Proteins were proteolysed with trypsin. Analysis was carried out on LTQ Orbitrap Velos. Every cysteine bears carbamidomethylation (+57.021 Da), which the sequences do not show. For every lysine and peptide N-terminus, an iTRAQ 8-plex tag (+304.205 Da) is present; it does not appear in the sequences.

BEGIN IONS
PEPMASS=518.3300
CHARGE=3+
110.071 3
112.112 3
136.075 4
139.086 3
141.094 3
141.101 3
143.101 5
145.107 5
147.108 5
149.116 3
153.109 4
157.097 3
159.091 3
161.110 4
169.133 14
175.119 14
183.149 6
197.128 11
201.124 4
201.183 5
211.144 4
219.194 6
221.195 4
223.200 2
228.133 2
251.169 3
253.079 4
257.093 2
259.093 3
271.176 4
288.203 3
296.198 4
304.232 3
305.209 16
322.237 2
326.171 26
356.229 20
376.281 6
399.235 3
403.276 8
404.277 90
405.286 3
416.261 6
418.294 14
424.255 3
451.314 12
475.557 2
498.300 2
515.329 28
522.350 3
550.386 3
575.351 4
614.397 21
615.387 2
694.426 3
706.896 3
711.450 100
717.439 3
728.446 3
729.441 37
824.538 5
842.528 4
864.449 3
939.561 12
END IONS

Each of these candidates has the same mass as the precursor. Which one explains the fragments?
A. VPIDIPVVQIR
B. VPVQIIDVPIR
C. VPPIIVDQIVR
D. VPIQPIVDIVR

A. In terms of matched b and y ions, the counts are 13 for A, 4 for B, 4 for C and 4 for D.

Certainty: very high
Matched peaks: 175.12 -> y1; 288.20 -> y2; 416.26 -> y3; 515.33 -> y4; 614.40 -> y5; 711.45 -> y6; 356.23 -> y6(2+); 824.54 -> y7; 939.56 -> y8; 575.35 -> y10(2+); 404.28 -> b1; 729.44 -> b4; 842.53 -> b5; 271.18 -> y2-NH3; 399.24 -> y3-NH3; 498.30 -> y4-NH3; 694.43 -> y6-NH3; 169.13 -> int PV-CO; 183.15 -> int PI-CO; 197.13 -> int PV; 211.14 -> int PI; 228.13 -> int VQ; 296.20 -> int PVV; 326.17 -> int PID; 424.26 -> int PVVQ